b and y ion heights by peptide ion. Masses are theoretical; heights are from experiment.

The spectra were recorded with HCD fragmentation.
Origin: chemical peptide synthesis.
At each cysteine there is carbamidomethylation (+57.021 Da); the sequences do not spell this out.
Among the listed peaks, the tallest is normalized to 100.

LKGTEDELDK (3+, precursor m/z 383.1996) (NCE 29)
147.113 / 69% = y1
188.116 / 5% = y3(2+)
242.186 / 13% = b2
262.140 / 100% = y2
265.153 / 4% = b5(2+)
299.208 / 2% = b3
322.666 / 5% = b6(2+)
375.224 / 72% = y3
400.255 / 9% = b4
504.266 / 36% = y4
517.754 / 23% = y9(2+)
529.298 / 7% = b5
619.293 / 42% = y5
644.325 / 17% = b6
748.336 / 5% = y6
773.368 / 6% = b7
849.384 / 1% = y7
906.405 / 10% = y8

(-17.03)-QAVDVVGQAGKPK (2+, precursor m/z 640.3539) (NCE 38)
147.113 / 4% = y1
183.076 / 3% = b2
244.166 / 33% = y2
282.145 / 34% = b3
343.203 / 1% = y7(2+)
372.261 / 5% = y3
392.737 / 2% = y8(2+)
397.172 / 100% = b4
429.282 / 9% = y4
496.240 / 14% = b5
500.319 / 11% = y5
595.309 / 2% = b6
628.378 / 2% = y6
685.399 / 31% = y7
784.468 / 19% = y8
883.536 / 3% = y9
998.563 / 3% = y10

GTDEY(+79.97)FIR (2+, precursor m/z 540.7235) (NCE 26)
159.076 / 30% = b2
175.119 / 28% = y1
274.103 / 7% = b3
288.203 / 15% = y2
403.146 / 4% = b4
404.175 / 4% = y5(2+)
435.271 / 25% = y3
461.689 / 46% = y6(2+)
512.213 / 14% = y7(2+)
646.176 / 2% = b5
678.301 / 62% = y4
793.244 / 2% = b6
807.344 / 39% = y5
906.328 / 1% = b7
922.371 / 100% = y6

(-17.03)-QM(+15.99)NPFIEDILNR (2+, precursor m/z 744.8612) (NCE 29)
175.119 / 10% = y1
259.075 / 14% = b2
289.162 / 20% = y2
373.118 / 42% = b3
402.246 / 26% = y3
470.170 / 24% = b4
515.330 / 17% = y4
558.806 / 44% = y9(2+)
615.828 / 6% = y10(2+)
617.239 / 35% = b5
630.357 / 33% = y5
730.323 / 11% = b6
759.400 / 100% = y6
859.365 / 2% = b7
872.484 / 54% = y7
974.392 / 2% = b8
1019.552 / 15% = y8
1116.605 / 26% = y9
1230.648 / 3% = y10

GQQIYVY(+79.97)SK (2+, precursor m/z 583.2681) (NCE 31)
147.113 / 4% = y1
186.087 / 42% = b2
234.145 / 8% = y2
314.146 / 38% = b3
370.157 / 5% = y5(2+)
427.230 / 5% = b4
477.174 / 51% = y3
576.243 / 39% = y4
739.306 / 100% = y5
852.390 / 41% = y6
980.449 / 2% = y7

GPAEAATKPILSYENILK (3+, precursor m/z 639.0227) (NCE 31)
147.113 / 20% = y1
155.081 / 81% = b2
226.119 / 52% = b3
260.197 / 19% = y2
355.161 / 25% = b4
373.281 / 4% = y3
390.219 / 3% = y6(2+)
426.198 / 11% = b5
487.324 / 10% = y4
497.235 / 7% = b6
595.345 / 14% = y10(2+)
616.366 / 13% = y5
659.392 / 12% = y11(2+)
709.916 / 5% = y12(2+)
726.378 / 5% = b8
745.435 / 13% = y13(2+)
779.430 / 22% = y6
780.953 / 25% = y14(2+)
845.475 / 26% = y15(2+)
866.462 / 50% = y7
880.993 / 38% = y16(2+)
936.515 / 7% = b10
979.546 / 37% = y8
1049.599 / 2% = b11
1092.630 / 9% = y9
1189.683 / 100% = y10
1317.778 / 6% = y11

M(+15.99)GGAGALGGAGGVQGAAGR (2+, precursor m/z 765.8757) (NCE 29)
175.119 / 2% = y1
205.064 / 12% = b2
232.140 / 8% = y2
262.086 / 12% = b3
303.178 / 9% = y3
333.123 / 9% = b4
374.215 / 3% = y4
390.144 / 6% = b5
431.236 / 13% = y5
461.181 / 18% = b6
559.295 / 12% = y6
574.265 / 12% = b7
599.818 / 2% = y15(2+)
631.287 / 3% = b8
635.337 / 1% = y16(2+)
658.363 / 3% = y7
663.847 / 1% = y17(2+)
688.308 / 2% = b9
715.385 / 8% = y8
759.345 / 3% = b10
772.406 / 30% = y9
843.443 / 11% = y10
900.465 / 28% = y11
957.486 / 100% = y12
972.457 / 2% = b13
1070.570 / 47% = y13
1141.607 / 12% = y14
1198.629 / 25% = y15
1269.666 / 6% = y16
1326.687 / 1% = y17
1383.709 / 2% = y18

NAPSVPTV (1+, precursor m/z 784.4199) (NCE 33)
186.087 / 26% = b2
219.134 / 13% = y2
283.140 / 25% = b3
316.187 / 100% = y3
370.172 / 9% = b4
415.255 / 6% = y4
469.241 / 9% = b5
599.340 / 11% = y6

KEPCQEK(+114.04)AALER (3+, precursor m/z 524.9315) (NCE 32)
175.119 / 14% = y1
258.145 / 9% = b2
304.162 / 11% = y2
355.198 / 2% = b3
401.233 / 7% = y6(2+)
417.246 / 26% = y3
465.754 / 1% = y7(2+)
488.283 / 67% = y4
507.737 / 4% = b7(2+)
543.256 / 2% = b8(2+)
559.320 / 100% = y5
578.774 / 1% = b9(2+)
609.798 / 8% = y9(2+)
643.287 / 9% = b5
658.325 / 64% = y10(2+)
772.329 / 13% = b6
801.458 / 17% = y6
930.500 / 10% = y7
1058.559 / 7% = y8
1218.590 / 2% = y9